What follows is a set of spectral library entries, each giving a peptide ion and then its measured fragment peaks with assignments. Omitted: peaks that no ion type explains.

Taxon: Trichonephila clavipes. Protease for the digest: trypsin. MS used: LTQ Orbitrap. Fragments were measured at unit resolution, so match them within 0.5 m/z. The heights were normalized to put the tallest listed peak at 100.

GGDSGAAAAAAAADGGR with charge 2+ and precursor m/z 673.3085
272.27 84 (y3-NH3);
475.27 89 (y5);
546.37 83 (y6);
617.32 100 (y7);
688.50 90 (y8);
759.42 75 (y9);
830.41 77 (y10);
871.39 71 (b12)
Certainty: 0.99

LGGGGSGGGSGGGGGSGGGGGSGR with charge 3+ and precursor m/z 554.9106
302.99 7 (y8²⁺);
319.37 16 (y3);
376.22 32 (y4);
411.28 24 (b6-H2O);
433.29 35 (y5);
477.79 14 (b15-H2O²⁺);
486.99 26 (b15²⁺);
490.36 75 (y6);
530.29 61 (b16²⁺);
532.31 30 (y15²⁺);
547.45 9 (y7);
578.55 54 (b18-H2O²⁺);
587.10 100 (b18²⁺);
604.37 64 (y8);
615.93 25 (b19²⁺);
635.36 18 (b20-H2O²⁺);
644.44 66 (b20²⁺);
661.38 22 (y19²⁺);
691.44 14 (y9);
716.15 49 (b22²⁺);
726.39 16 (b11-H2O);
747.04 14 (y22²⁺);
972.53 6 (b15);
1041.55 9 (b16-H2O)
Certainty: 0.99